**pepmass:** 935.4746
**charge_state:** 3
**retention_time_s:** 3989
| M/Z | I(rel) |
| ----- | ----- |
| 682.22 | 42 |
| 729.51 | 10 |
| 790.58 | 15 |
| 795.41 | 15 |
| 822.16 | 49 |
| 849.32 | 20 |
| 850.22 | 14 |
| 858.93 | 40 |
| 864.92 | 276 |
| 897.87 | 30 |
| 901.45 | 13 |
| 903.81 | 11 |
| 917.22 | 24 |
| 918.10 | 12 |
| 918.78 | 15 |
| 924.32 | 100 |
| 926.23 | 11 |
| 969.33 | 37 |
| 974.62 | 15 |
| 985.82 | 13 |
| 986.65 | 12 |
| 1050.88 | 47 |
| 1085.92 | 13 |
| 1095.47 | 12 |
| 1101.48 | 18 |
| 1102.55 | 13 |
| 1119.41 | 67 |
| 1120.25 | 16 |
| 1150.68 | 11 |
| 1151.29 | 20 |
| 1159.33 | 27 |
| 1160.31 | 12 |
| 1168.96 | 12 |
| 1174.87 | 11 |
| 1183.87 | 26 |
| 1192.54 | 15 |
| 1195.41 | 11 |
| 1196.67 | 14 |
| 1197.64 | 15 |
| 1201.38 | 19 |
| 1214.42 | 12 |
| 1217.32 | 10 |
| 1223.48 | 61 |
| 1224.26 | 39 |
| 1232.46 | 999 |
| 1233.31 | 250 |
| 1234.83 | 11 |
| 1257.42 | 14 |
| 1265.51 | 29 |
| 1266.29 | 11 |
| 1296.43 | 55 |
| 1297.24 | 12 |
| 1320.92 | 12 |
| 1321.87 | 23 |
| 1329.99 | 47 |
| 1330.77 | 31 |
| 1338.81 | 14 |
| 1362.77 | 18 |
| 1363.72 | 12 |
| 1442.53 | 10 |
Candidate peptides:
  NVKPEHYLNTMDFLQAIRETQEK | secure
Formula: C123H194N34O39S | Explained intensity: 57% | Backbone bonds with an ion: 8 of 22 | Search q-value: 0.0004 | Measured neutral mass: 2803.402 Da | Order not shown by the fragments: N1-V2, L8-D12, F13-E22
Fragment assignments: 1232.46 is y20²⁺, 864.92 is y21³⁺, 1119.41 is y18²⁺, 1296.43 is y21²⁺, 1050.88 is y17²⁺, 1329.99 is b22²⁺, 682.22 is y11²⁺, 969.33 is y16²⁺, 1183.87 is y19²⁺

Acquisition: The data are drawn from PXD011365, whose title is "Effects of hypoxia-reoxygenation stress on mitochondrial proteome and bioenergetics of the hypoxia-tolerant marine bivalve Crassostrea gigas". Origin (species): Magallana gigas. Sample details: material: gill mitochondria. The protease here was trypsin. Spectra were acquired by CID fragmentation. The fragment scans are low resolution (about ±0.5 m/z).